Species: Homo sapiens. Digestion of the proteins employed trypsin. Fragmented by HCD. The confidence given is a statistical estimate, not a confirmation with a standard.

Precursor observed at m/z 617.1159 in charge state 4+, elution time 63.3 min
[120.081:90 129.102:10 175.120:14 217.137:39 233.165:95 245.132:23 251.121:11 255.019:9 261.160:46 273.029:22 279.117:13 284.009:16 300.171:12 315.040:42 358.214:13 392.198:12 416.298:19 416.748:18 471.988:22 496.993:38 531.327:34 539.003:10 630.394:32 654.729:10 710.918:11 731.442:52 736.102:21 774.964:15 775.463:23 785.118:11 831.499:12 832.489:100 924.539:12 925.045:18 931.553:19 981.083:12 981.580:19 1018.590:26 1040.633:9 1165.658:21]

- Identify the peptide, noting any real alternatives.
  * LFMILWLKGVVFSVTTVDLKR: very high

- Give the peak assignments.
  imm(F) = 120.081, y1 = 175.120, internal MI-CO = 217.137, a2 = 233.165, internal MI = 245.132, internal FM-CO = 251.121, b2 = 261.160, internal FM = 279.117, internal LW = 300.171, internal MIL = 358.214, b3 = 392.198, y3 = 416.298, y7++ = 416.748, y4 = 531.327, y5 = 630.394, y13++ = 710.918, y6 = 731.442, y14++ = 774.964, y14++ M+1 = 775.463, y15++ = 831.499, y7 = 832.489, y16++ = 924.539, y16++ M+1 = 925.045, y8 = 931.553, y17++ = 981.083, y17++ M+1 = 981.580, y9 = 1018.590, y10 = 1165.658

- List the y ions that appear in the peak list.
  y1, y3, y4, y5, y6, y7, y8, y9, y10, y13, y14, y15, y16 and y17.